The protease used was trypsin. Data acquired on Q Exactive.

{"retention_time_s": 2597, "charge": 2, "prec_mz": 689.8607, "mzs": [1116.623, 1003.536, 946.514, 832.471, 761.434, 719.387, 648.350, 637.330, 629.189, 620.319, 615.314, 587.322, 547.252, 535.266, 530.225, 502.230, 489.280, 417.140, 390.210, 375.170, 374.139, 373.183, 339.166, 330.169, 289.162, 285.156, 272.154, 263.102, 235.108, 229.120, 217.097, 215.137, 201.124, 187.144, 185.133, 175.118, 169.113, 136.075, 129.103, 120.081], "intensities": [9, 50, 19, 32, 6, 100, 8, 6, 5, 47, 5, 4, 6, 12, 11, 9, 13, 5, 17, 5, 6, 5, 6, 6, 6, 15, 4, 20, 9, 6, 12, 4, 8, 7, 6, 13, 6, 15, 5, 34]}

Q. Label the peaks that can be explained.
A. y1 +R at 175.118, y3 +GG at 289.162, y4 +T at 390.210, y5 +V at 489.280, y6 +M at 620.319, y7 +V at 719.387, y8 +I at 832.471, y9 +N at 946.514, y10 +G at 1003.536, y11 +I at 1116.623, b2 +FD at 263.102, b5 +IGN at 547.252, y4-NH3 at 373.183, b5-NH3 at 530.225, a2 at 235.108, VT internal at 201.124, DI internal at 229.120, IGN internal at 285.156, F immonium at 120.081

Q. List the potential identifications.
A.
1. FDIGNIVMVTGGR (almost certain)

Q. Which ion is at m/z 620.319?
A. Identity of m/z 620.319: y6 - the last 6 residues (MVTGGR), charge 1+.

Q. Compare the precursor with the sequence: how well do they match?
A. The expected m/z is 689.8610, making the error -0.5 ppm.

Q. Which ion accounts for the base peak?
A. Peak at m/z 719.387, assigned y7: the last 7 residues (VMVTGGR), charge 1+.

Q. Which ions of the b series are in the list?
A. b2 and b5.